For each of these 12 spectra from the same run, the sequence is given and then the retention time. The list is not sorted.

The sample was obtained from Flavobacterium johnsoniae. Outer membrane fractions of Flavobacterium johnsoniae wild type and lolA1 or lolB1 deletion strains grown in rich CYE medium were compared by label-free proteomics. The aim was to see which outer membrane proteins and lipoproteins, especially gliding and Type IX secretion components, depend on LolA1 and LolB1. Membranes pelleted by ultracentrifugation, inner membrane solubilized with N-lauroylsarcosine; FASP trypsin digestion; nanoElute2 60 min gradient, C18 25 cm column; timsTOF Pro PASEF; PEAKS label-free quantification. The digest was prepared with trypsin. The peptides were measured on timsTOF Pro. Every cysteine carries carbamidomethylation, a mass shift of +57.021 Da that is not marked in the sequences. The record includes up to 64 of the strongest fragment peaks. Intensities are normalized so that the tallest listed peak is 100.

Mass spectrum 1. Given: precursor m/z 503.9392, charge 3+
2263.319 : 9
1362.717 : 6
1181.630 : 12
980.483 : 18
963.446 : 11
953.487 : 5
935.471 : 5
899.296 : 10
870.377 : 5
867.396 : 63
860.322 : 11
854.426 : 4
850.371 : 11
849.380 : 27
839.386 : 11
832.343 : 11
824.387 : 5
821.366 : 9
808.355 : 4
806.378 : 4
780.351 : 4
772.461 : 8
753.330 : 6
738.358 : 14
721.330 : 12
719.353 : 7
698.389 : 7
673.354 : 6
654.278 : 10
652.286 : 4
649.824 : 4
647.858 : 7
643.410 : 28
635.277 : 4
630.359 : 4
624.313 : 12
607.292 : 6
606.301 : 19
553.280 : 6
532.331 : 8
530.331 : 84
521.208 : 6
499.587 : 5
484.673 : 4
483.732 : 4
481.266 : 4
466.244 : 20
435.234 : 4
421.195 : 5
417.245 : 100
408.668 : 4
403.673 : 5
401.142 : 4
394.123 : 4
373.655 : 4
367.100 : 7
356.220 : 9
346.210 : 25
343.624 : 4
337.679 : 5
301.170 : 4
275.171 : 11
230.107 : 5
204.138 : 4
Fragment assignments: 204.138 y2, 275.171 y3, 346.210 y4, 356.220 ELL internal, 417.245 y5, 435.234 y9-NH3²⁺, 466.244 b4, 530.331 y6, 553.280 b5, 606.301 b6-H2O, 607.292 b6-NH3, 624.313 b6, 643.410 y7, 647.858 y13²⁺, 673.354 b14-H2O²⁺, 698.389 y14²⁺, 721.330 b7-NH3, 738.358 b7, 772.461 y8, 849.380 b8-H2O, 850.371 b8-NH3, 867.396 b8, 963.446 b9-NH3, 980.483 b9, 1181.630 y12
Rank 1: NTLHSANELLAAAGK
Match confidence: very strong
RT (min): 29.7

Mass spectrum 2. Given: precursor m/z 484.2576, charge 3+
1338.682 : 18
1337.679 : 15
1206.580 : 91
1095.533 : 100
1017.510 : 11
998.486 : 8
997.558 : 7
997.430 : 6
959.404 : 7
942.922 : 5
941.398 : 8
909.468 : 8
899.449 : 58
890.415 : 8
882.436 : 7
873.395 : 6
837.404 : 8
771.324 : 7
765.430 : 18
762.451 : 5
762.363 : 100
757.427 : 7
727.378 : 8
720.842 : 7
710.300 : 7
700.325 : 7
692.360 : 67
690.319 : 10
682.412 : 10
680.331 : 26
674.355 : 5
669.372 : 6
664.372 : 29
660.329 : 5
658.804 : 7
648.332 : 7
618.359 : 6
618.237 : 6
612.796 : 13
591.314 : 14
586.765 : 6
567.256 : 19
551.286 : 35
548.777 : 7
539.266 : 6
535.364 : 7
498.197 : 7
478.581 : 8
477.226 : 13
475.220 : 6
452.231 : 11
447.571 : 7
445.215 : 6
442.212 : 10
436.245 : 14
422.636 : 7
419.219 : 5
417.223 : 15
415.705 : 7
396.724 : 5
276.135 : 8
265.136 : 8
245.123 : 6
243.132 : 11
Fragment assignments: 276.135 y5²⁺, 419.219 y4-NH3, 436.245 y4, 478.581 parent-NH3³⁺, 539.266 y10-H2O²⁺, 612.796 y11²⁺, 660.329 y12-H2O²⁺, 762.363 y7, 998.486 y9, 1095.533 y10, 1206.580 y11-H2O, 1337.679 y12, 1338.682 y12 M+1
Rank 1: ILEPVHPNDTSTK
Match confidence: very strong
RT (min): 19.3

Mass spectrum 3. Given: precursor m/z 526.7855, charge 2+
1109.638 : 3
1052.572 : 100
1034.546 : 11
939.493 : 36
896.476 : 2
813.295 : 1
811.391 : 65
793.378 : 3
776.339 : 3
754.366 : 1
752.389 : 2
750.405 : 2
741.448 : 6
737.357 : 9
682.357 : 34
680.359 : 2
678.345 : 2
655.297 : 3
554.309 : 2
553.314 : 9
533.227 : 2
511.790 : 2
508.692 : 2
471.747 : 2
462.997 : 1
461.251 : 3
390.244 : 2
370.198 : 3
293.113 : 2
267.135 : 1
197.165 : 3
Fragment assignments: 293.113 EY internal, 390.244 y3, 461.251 y7-H2O²⁺, 553.314 y4, 682.357 y5, 793.378 y6-H2O, 811.391 y6, 939.493 y7, 1052.572 parent
Rank 1: LKEEYKSR
Match confidence: strong
RT (min): 0.8

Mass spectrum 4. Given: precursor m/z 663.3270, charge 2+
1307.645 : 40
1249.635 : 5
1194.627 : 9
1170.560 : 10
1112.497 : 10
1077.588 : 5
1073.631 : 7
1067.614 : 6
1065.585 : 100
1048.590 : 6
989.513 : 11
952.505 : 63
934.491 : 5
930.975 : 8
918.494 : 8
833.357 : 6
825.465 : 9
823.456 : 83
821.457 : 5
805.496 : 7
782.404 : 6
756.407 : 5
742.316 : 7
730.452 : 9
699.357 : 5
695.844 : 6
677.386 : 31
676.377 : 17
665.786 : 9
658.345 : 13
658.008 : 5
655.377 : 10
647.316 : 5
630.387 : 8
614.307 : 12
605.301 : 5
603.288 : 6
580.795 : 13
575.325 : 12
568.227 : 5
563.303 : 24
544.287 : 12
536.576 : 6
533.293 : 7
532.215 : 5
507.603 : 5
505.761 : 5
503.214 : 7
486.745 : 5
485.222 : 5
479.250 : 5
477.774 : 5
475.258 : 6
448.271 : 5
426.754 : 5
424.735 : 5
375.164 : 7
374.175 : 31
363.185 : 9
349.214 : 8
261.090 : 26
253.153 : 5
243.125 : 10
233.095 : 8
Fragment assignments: 233.095 a2, 261.090 b2, 349.214 y3, 374.175 b3, 448.271 y4, 475.258 FLDV internal, 503.214 b4, 533.293 y9²⁺, 563.303 y5, 676.377 y6, 823.456 y7, 934.491 y8-H2O, 952.505 y8, 1065.585 y9, 1194.627 y10
Rank 1: MELEFLDVTTK
Match confidence: strong
RT (min): 46.6

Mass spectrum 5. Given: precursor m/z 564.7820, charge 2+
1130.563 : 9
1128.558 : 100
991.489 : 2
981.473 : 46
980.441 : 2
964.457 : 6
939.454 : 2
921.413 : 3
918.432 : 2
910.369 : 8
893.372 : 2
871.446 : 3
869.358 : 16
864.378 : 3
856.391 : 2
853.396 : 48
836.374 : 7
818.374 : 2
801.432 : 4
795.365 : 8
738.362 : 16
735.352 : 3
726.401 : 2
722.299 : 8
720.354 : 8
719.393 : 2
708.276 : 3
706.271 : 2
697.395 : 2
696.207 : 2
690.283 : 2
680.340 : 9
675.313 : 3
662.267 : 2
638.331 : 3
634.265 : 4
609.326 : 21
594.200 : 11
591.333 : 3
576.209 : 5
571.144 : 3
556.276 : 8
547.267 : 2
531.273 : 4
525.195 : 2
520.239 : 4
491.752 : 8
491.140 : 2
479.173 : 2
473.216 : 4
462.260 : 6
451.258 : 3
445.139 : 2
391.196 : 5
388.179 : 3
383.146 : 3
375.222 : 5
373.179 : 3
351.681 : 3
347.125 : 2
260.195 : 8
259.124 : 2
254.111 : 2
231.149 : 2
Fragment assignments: 260.195 y2, 375.222 y3, 391.196 b3, 462.260 y4, 479.173 DEFS internal, 520.239 b4, 556.276 parent-NH3²⁺, 609.326 y5, 720.354 y6-H2O, 738.362 y6, 836.374 y7-NH3, 853.396 y7, 869.358 b7, 964.457 b8-H2O, 981.473 y8, 1128.558 parent
Rank 1: FKDEFSDLK
Match confidence: very strong
RT (min): 25.4

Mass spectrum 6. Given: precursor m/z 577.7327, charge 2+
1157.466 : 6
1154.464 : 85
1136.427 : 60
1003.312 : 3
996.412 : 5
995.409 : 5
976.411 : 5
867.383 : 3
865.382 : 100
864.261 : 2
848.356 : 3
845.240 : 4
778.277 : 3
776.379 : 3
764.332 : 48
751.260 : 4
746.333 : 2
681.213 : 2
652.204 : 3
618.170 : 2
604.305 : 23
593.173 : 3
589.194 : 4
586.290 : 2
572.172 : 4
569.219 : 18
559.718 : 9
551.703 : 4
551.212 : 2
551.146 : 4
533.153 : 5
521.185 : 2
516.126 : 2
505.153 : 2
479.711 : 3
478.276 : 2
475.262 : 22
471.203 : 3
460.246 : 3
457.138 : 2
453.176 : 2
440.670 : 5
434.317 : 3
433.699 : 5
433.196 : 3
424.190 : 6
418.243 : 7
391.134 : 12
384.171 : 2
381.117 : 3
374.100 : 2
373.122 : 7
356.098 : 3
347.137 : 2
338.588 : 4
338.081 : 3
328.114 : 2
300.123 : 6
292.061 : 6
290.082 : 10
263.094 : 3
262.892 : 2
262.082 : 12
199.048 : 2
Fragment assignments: 262.082 a2, 290.082 b2, 373.122 b3-H2O, 391.134 b3, 418.243 y4, 424.190 y8-H2O²⁺, 433.196 y8²⁺, 475.262 y5, 533.153 b4-H2O, 569.219 parent-NH3²⁺, 586.290 y6-H2O, 604.305 y6, 746.333 y7-H2O, 764.332 y7, 848.356 y8-NH3, 865.382 y8, 976.411 y9-H2O, 1154.464 parent
Rank 1: CETCEGSGVR
Match confidence: very strong
RT (min): 8.2

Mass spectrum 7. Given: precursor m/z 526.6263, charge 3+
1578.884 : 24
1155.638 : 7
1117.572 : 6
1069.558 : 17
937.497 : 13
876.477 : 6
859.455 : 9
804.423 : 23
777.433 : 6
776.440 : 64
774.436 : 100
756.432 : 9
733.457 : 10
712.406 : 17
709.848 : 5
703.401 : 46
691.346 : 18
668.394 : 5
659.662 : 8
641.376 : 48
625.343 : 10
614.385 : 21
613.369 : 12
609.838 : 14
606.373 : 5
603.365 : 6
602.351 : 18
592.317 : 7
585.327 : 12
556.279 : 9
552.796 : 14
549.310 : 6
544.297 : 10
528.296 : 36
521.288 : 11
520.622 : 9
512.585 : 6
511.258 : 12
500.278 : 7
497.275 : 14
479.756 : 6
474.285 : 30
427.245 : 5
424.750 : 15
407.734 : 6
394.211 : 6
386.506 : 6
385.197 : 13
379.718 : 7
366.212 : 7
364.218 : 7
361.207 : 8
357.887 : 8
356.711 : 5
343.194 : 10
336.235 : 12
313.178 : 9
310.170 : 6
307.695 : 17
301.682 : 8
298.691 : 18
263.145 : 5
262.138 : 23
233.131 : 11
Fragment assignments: 262.138 y2, 301.682 y5²⁺, 343.194 y3-H2O, 361.207 y3, 394.211 b6-NH3²⁺, 474.285 y4, 479.756 b8-H2O²⁺, 511.258 b4-NH3, 520.622 parent-H2O³⁺, 528.296 b4, 552.796 b9²⁺, 585.327 y5-NH3, 602.351 y5, 641.376 b5, 703.401 y6, 756.432 y7-H2O, 774.436 y7, 776.440 a6, 804.423 b6, 937.497 y8
Rank 1: KRNELYATQIVDK
Match confidence: very strong
RT (min): 21.3

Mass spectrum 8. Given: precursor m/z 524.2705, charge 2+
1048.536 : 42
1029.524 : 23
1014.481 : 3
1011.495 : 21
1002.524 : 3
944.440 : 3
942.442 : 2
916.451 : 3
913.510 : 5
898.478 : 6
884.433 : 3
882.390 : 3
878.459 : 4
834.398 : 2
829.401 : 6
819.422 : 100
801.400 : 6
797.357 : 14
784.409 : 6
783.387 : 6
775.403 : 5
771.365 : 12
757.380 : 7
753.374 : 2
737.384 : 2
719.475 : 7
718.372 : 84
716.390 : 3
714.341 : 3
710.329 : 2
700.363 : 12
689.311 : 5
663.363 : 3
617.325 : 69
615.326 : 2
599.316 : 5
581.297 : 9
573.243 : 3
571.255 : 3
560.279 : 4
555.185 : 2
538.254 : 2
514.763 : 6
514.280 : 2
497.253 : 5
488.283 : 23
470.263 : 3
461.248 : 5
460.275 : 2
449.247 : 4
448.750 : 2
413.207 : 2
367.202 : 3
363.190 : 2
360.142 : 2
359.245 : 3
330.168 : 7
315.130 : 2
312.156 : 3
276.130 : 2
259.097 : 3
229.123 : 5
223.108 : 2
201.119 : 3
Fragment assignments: 312.156 b3-H2O, 330.168 b3, 359.245 y3, 360.142 TEE internal, 413.207 b4-H2O, 470.263 y4-H2O, 488.283 y4, 599.316 y5-H2O, 617.325 y5, 689.311 b6, 700.363 y6-H2O, 718.372 y6, 801.400 y7-H2O, 819.422 y7
Rank 1: DLTTEEIAR
Match confidence: very strong
RT (min): 24.0

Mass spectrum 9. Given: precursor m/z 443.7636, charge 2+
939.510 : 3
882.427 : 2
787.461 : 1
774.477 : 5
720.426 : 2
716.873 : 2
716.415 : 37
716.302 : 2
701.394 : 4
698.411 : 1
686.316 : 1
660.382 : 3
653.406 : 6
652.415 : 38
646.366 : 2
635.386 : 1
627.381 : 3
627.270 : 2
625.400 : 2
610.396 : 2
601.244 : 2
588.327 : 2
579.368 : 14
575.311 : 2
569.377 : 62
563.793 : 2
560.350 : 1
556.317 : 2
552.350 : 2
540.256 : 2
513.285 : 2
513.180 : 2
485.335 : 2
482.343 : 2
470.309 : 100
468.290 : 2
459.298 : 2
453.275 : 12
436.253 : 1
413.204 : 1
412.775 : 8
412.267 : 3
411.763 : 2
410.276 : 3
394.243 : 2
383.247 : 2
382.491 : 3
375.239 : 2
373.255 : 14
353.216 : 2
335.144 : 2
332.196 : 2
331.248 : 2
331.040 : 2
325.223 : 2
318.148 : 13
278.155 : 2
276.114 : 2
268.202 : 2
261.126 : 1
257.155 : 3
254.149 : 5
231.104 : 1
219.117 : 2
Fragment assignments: 254.149 b3-CH4SO, 261.126 LM[Oxidation] internal, 318.148 b3, 353.216 b4-CH4SO, 373.255 y3, 411.763 parent-CH4SO²⁺, 470.309 y4, 552.350 y5-NH3, 569.377 y5, 652.415 y6-CH4SO, 716.415 y6
Rank 1: GLM[Oxidation]VPVVR
Match confidence: very strong
RT (min): 31.8

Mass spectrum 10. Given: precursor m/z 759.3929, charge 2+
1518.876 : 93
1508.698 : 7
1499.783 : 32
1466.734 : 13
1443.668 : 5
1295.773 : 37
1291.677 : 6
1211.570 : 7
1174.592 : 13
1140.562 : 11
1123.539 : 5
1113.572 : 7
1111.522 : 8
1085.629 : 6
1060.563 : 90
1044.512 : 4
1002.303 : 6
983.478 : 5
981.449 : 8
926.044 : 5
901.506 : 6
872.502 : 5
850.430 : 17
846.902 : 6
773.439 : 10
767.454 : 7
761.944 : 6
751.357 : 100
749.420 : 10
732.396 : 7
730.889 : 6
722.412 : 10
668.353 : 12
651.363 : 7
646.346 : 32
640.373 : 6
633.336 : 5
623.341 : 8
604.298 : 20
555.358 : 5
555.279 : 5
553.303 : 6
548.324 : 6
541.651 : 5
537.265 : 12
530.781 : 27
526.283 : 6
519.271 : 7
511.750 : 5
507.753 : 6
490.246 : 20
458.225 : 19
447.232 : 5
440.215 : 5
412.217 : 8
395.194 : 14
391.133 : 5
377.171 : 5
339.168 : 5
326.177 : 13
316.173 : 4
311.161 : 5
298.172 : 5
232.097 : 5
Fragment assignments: 326.177 b3-H2O, 440.215 b4-H2O, 458.225 b4, 490.246 y4, 530.781 y9²⁺, 537.265 b5-H2O, 555.279 b5, 604.298 y5, 668.353 b6, 749.420 b7-H2O, 751.357 y6, 850.430 y7, 1060.563 y9, 1174.592 y10
Rank 1: ETLNPLVFNPMSR
Match confidence: very strong
RT (min): 47.0

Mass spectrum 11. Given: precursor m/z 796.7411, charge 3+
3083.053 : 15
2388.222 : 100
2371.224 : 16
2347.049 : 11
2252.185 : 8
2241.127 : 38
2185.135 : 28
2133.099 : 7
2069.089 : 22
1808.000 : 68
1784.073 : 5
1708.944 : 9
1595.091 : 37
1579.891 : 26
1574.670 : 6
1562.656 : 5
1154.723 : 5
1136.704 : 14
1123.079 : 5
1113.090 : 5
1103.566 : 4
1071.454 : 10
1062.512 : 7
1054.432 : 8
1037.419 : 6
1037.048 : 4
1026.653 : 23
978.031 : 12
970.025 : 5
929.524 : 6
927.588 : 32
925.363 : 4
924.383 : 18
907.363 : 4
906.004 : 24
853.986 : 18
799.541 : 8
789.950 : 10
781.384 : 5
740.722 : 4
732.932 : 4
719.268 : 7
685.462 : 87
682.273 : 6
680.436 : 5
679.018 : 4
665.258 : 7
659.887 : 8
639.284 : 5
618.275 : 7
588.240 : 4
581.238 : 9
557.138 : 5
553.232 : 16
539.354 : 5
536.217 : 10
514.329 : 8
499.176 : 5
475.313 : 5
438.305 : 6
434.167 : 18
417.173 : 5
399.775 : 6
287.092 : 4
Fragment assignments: 399.775 y7²⁺, 434.167 b4, 438.305 PLKV internal, 539.354 PLKVT internal, 581.238 b5, 665.258 b6-NH3, 682.273 b6, 685.462 y6, 732.932 y12²⁺, 789.950 y13²⁺, 853.986 y14²⁺, 907.363 b8-NH3, 924.383 b8, 927.588 y8, 978.031 y16²⁺, 1026.653 y9, 1054.432 b9-NH3, 1062.512 b18-NH3²⁺, 1071.454 b9, 1136.704 y10-H2O, 1154.723 y10, 1808.000 y15, 2241.127 y19, 2388.222 parent
Rank 1: FGNDFTQNFYQVEIPLKVTK
Match confidence: very strong
RT (min): 48.4

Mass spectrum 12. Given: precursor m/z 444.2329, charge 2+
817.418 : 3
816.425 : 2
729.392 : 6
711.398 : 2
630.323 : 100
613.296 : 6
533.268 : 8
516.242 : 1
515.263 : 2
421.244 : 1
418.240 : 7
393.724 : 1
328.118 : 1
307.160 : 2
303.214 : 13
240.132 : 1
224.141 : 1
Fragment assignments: 240.132 b3-H2O, 303.214 y2, 418.240 y3, 515.263 y4-H2O, 516.242 y4-NH3, 533.268 y4, 613.296 y5-NH3, 630.323 y5, 729.392 y6, 816.425 y7
Rank 1: ASVPDDKR
Match confidence: very strong
RT (min): 1.9